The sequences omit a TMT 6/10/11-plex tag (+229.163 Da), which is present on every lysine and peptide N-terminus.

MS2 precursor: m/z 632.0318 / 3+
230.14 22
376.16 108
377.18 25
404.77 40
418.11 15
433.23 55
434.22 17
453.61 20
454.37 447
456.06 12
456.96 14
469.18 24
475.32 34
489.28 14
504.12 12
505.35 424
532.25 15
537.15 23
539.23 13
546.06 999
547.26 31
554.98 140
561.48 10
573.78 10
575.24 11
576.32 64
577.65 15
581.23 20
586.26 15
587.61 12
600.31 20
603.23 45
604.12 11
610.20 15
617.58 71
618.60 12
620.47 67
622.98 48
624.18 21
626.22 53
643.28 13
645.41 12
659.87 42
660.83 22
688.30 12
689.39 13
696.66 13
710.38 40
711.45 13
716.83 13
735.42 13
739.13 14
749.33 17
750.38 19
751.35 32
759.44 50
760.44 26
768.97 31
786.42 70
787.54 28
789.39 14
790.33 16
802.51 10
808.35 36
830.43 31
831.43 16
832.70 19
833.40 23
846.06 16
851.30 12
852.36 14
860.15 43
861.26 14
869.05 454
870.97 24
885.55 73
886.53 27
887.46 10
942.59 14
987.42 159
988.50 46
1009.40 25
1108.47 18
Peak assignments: {"376.16": "y1 +K", "475.32": "y2 +V", "576.32": "y3 +T", "786.42": "y5 +PL", "885.55": "y6 +V", "759.44": "b5", "1009.40": "b7 +LD(+21.98)", "505.35": "b7²⁺", "554.98": "b8²⁺ +V", "603.23": "b9²⁺ +P", "659.87": "b10²⁺ +L", "710.38": "b11²⁺ +T", "546.06": "b8-H2O²⁺", "377.18": "y1 13C", "760.44": "b5 13C", "787.54": "y5 13C", "886.53": "y6 13C"}
Suggested sequence: GMNQVLDVPLTVK with a sodium ion in place of a proton (+21.982 Da) (unlocalised) (90%)
Precursor neutral mass: 1893.074 Da

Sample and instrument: Sample species: Homo sapiens. Conditions of this sample: material: nuclear lysate; extract: streptavidin enrichment of biotin-tagged chromatin proteins. Proteolysis: trypsin. How were the spectra acquired? On LTQ Orbitrap, using CID. MS2 resolution: low (0.5 m/z tolerance).